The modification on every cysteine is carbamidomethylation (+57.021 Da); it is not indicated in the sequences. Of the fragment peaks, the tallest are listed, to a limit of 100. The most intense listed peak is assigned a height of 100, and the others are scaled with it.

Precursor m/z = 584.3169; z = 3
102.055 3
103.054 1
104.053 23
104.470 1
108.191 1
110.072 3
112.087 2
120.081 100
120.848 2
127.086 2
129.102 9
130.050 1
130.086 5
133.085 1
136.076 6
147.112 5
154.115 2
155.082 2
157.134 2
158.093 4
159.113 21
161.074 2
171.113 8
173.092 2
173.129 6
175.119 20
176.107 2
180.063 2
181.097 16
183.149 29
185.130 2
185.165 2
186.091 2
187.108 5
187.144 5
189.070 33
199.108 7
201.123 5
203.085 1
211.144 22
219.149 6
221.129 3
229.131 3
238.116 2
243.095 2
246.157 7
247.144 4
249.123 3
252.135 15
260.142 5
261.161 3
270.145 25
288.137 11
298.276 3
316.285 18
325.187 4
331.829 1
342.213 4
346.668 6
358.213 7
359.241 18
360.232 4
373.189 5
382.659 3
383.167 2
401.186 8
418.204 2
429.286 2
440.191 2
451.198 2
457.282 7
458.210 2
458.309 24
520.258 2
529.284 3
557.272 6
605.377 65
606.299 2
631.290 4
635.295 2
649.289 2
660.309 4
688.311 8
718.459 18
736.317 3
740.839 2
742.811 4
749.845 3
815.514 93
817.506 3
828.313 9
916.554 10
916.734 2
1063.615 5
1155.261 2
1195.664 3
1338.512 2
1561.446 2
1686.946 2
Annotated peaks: 175.119 -> y1 +R, 246.157 -> y2 +A, 359.241 -> y3 +I, 458.309 -> y4 +V, 605.377 -> y5 +F, 718.459 -> y6 +L, 815.514 -> y7 +P, 916.554 -> y8 +T, 1063.615 -> y9 +F, 189.070 -> b2 +MG, 288.137 -> b3 +V, 557.272 -> b6 +PTA, 688.311 -> b7 +M, 158.093 -> y1-NH3, 229.131 -> y2-NH3, 342.213 -> y3-NH3, 161.074 -> a2, 260.142 -> a3, 529.284 -> a6, 155.082 -> TA-H2O internal, 157.134 -> IA-CO internal, 171.113 -> PT-CO internal, 173.092 -> TA internal, 181.097 -> PT-H2O internal, 183.149 -> PL-CO internal, 185.130 -> IA internal, 199.108 -> PT internal, 203.085 -> AM internal, 211.144 -> PL internal, 219.149 -> FV-CO internal, 221.129 -> FT-CO internal, 247.144 -> FV internal, 249.123 -> FT internal, 252.135 -> PTA-H2O internal, 261.161 -> LF internal, 270.145 -> PTA internal, 358.213 -> PLF internal, 401.186 -> PTAM internal, 451.198 -> TAMF internal, 457.282 -> PLFV internal, 104.053 -> imm M, 112.087 -> imm R-NH3, 120.081 -> imm F
Best match: MGVPTAMFTPLFVIAR
Confidence in the match: almost certain, 99%
Molecular formula: C82H131N19O19S2
Theoretical neutral mass: 1749.9310 Da
Mass error: -1.2 ppm
Matched intensity: 76%
Cleavages seen: 12 of 15
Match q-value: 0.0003
Measured neutral mass: 1749.929 Da
Residues whose order the peaks leave open: M1-G2, P4-A6

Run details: The proteins were cleaved with trypsin. Tandem mass spectra were obtained on Q Exactive. These are deconvoluted peaks, so an ion of higher charge, the precursor included, can appear at its 1+ m/z.